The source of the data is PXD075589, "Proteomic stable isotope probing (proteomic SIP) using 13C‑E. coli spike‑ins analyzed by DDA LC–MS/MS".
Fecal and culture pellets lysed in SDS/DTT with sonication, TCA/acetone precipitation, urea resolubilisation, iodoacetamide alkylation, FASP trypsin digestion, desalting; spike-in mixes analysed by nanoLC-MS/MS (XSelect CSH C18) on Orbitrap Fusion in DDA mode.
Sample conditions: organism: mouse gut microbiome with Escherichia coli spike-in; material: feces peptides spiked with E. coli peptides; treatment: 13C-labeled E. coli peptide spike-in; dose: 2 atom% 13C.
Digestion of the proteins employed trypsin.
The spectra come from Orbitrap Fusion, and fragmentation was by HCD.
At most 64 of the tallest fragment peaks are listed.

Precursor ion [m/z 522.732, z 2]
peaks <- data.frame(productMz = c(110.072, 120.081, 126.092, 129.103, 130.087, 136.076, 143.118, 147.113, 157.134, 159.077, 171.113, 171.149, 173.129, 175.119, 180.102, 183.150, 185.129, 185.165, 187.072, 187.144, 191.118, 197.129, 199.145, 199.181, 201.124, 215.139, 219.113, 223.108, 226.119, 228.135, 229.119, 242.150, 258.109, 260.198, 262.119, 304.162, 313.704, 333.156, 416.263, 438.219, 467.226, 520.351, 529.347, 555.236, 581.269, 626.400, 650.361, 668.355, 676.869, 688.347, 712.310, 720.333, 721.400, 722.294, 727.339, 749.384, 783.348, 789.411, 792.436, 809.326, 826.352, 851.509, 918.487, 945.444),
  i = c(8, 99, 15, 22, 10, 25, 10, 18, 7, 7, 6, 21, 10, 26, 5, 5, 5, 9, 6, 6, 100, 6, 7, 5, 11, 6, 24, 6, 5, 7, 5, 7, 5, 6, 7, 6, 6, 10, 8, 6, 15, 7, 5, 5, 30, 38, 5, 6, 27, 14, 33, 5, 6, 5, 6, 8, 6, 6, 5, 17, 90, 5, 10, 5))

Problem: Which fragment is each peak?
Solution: 175.119 [y1 +R] | 304.162 [y2 +E] | 467.226 [y3 +Y] | 581.269 [y4 +N] | 712.310 [y5 +M] | 826.352 [y6 +N] | 219.113 [b2 +AF] | 333.156 [b3 +N] | 809.326 [y6-NH3] | 191.118 [a2] | 262.119 [int(FN)] | 120.081 [F immonium] | 136.076 [Y immonium]

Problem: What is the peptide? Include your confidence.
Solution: AFNMNYER (prob. 99%)

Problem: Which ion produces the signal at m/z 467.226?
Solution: Peak at m/z 467.226, assigned y3: the last 3 residues (YER), charge 1+.

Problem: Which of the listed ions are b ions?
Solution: b2 and b3.

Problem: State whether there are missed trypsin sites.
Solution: No site was missed.

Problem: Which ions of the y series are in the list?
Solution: y1, y2, y3, y4, y5 and y6.